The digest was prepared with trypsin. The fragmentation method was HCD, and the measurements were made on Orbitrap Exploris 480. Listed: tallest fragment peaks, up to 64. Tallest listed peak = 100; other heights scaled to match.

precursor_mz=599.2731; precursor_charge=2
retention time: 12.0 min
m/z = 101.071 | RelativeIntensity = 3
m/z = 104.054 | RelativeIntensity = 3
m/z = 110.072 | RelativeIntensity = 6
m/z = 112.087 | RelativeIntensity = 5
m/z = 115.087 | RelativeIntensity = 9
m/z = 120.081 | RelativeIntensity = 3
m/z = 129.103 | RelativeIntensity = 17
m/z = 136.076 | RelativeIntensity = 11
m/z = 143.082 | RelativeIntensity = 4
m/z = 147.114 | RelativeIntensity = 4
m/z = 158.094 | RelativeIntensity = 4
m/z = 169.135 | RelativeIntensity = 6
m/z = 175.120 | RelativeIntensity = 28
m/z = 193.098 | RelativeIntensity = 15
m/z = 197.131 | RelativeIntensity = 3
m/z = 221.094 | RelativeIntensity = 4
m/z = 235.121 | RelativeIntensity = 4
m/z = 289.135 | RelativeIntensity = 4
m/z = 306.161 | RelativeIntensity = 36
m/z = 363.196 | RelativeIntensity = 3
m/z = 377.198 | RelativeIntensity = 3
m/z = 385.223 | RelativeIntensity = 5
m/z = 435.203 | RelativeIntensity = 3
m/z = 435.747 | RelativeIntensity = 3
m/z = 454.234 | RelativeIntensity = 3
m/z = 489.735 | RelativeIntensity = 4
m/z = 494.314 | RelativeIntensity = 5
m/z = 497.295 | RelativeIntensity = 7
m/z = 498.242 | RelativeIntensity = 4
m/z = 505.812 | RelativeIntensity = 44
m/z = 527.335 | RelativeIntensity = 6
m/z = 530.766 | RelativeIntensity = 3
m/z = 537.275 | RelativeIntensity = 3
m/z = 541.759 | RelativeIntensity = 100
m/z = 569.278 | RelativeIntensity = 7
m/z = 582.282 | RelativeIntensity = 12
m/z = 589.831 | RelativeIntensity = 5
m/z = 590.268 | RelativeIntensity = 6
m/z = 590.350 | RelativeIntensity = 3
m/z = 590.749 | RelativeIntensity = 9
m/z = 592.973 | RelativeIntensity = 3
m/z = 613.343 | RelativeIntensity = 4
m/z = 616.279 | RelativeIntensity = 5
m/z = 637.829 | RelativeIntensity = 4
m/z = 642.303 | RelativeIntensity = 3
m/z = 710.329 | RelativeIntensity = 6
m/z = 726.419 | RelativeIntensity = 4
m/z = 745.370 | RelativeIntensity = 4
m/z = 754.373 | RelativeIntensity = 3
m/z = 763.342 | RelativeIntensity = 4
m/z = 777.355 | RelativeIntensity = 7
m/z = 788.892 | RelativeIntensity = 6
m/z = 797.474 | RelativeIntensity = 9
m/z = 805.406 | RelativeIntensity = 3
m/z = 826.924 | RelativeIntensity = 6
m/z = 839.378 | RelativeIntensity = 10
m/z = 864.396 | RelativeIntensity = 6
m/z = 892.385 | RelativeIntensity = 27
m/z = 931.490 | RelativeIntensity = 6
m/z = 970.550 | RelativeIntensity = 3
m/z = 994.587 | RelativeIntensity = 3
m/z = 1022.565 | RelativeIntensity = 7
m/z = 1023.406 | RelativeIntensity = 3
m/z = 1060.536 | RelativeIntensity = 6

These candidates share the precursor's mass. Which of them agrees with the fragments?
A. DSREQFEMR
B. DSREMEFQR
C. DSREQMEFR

Answer A: DSREQFEMR. Matched fragment ions of the b and y series: 11 for A, 6 for B and 8 for C.

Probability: 99%
What each peak is:
imm. Q 101.071
imm. M 104.054
imm. R-17 112.087
imm. F 120.081
y1-17 158.094
y1 175.120
y2-17 289.135
y2 306.161
y3 435.203
y7-17^2 489.735
y7^2 498.242
y8^2 541.759
y4 582.282
p-18^2 590.268
b5 616.279
y5 710.329
b6 763.342
y6 839.378
b7 892.385